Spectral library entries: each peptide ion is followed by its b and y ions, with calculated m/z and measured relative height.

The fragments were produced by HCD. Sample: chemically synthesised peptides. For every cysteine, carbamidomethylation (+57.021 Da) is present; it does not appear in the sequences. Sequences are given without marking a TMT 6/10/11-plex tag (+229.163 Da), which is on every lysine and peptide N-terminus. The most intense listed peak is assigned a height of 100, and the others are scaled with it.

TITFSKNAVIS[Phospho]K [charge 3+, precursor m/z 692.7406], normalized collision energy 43
331.218 51 b(1)
376.276 67 y(1)
444.302 29 b(2)
545.350 25 b(3)
568.858 13 b(6)^2+
625.879 36 b(7)^2+
661.398 36 b(8)^2+
692.418 100 b(4)
710.932 15 b(9)^2+
779.450 6 b(5)

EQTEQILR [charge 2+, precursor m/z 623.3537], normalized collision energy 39
175.119 100 y(1)
288.203 15 y(2)
359.213 38 b(1)
401.287 8 y(3)
444.251 2 y(7)^2+
487.271 37 b(2)
529.346 25 y(4)
588.319 38 b(3)
658.388 8 y(5)
717.362 80 b(4)
759.436 9 y(6)
845.420 74 b(5)
887.495 19 y(7)
958.504 10 b(6)

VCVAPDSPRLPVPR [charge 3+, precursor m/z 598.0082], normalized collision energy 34
175.119 8 y(1)
272.172 3 y(2)
329.239 6 b(1)
417.769 3 y(7)^2+
461.285 100 y(8)^2+
468.293 7 y(4)
489.269 6 b(2)
567.325 2 y(10)^2+
581.377 5 y(5)
588.338 14 b(3)
602.844 3 y(11)^2+
606.324 5 b(9)^2+
652.378 3 y(12)^2+
659.375 15 b(4)
662.866 2 b(10)^2+
711.392 1 b(11)^2+
732.393 9 y(13)^2+
760.926 12 b(12)^2+
809.453 3 b(13)^2+
871.455 26 b(6)
921.563 1 y(8)
958.487 2 b(7)
1036.590 1 y(9)

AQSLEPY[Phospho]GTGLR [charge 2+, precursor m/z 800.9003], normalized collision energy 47
175.119 95 y(1)
288.203 13 y(2)
301.207 100 b(1)
345.224 19 y(3)
429.266 65 b(2)
446.272 11 y(4)
503.294 13 y(5)
516.298 89 b(3)
629.382 39 b(4)
758.425 54 b(5)
843.376 26 y(7)
855.477 6 b(6)

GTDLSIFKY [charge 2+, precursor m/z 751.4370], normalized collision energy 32
287.192 9 b(1)
388.239 7 b(2)
503.266 100 b(3)
539.339 21 y(2)
616.350 19 b(4)
660.900 73 b(8)^2+
686.407 36 y(3)
703.382 30 b(5)
799.492 15 y(4)
816.466 30 b(6)
886.524 26 y(5)
963.535 18 b(7)
999.608 61 y(6)
1114.635 9 y(7)
1215.682 7 y(8)

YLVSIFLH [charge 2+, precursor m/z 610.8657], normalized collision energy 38
156.077 100 y(1)
269.161 18 y(2)
393.234 10 b(1)
416.229 4 y(3)
506.318 17 b(2)
605.386 22 b(3)
692.418 49 b(4)
805.502 35 b(5)
952.570 29 b(6)
1065.655 4 b(7)